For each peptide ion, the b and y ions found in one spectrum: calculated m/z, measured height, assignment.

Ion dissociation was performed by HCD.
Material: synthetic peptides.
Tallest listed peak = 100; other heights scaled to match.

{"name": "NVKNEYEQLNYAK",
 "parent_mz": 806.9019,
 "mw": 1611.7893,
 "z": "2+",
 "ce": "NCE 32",
 "masses": [147.113,214.119,218.150,342.214,381.213,456.257,495.256,503.235,559.777,585.299,608.340,616.799,636.299,698.331,700.346,736.399,748.362,749.880,865.441,877.405,1005.464,1028.505,1118.548,1157.547,1232.591,1271.590,1395.654,1399.685,1466.691],
 "heights": [56,66,81,16,60,28,69,13,5,20,40,5,2,7,95,34,10,11,36,12,14,51,7,41,7,100,2,36,2],
 "ann": ["y1","b2","y2","b3","y3","b4","y4","b8++","b9++","b5","y5","b10++","y10++","b11++","y11++","y6","b6","y12++","y7","b7","b8","y8","b9","y9","b10","y10","b11","y11","b12"]}

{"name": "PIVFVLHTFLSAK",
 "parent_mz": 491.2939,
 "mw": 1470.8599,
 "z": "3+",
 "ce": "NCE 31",
 "masses": [147.113,211.144,218.150,305.182,310.213,402.224,418.266,454.274,457.281,458.766,508.300,556.349,565.334,581.835,631.369,666.382,687.911,803.441,916.525,1015.594,1162.662],
 "heights": [48,100,20,32,26,37,20,7,17,25,24,20,29,53,51,72,15,92,52,33,20],
 "ann": ["y1","b2","y2","y3","b3","y7++","y4","b8++","b4","y8++","y9++","b5","y5","y10++","y11++","y6","y12++","y7","y8","y9","y10"]}

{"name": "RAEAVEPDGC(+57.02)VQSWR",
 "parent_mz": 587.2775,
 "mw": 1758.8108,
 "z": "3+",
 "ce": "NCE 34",
 "masses": [175.119,338.182,357.188,361.198,428.225,448.230,527.294,552.748,576.289,656.336,675.357,835.388,868.416,892.409,925.437,1007.436,1085.468,1104.489],
 "heights": [16,1,8,9,35,31,58,18,52,100,36,10,10,33,7,23,6,20],
 "ann": ["y1","y5++","b3","y2","b4","y3","b5","y9++","y4","b6","y5","y6","b8","y7","b9","y8","b10","y9"]}

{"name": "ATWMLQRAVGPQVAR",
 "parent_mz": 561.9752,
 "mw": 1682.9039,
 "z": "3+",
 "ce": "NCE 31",
 "masses": [173.092,175.119,246.156,285.672,314.182,345.224,359.171,444.231,473.283,477.286,479.750,490.212,529.284,541.315,570.336,597.857,627.357,663.377,726.426,756.417,797.463,806.941,887.456,958.493,1057.561,1114.583],
 "heights": [22,20,5,12,5,7,10,6,7,11,1,2,3,35,16,88,45,100,8,54,5,3,1,3,1,1],
 "ann": ["b2","y1","y2","y5++","y6++","y3","b3","b7++","y4","y9++","b8++","b4","b9++","y10++","y5","y11++","y6","y12++","y7","y13++","y8","y14++","b7","b8","b9","b10"]}

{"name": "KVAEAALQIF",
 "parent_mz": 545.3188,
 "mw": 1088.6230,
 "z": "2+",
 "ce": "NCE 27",
 "masses": [166.086,279.170,285.666,299.208,342.208,406.237,407.229,428.250,462.779,499.287,570.325,683.409,811.467,924.551],
 "heights": [31,27,1,2,13,15,2,3,4,4,27,26,100,26],
 "ann": ["y1","y2","b6++","b3","b7++","b8++","y3","b4","b9++","b5","b6","b7","b8","b9"]}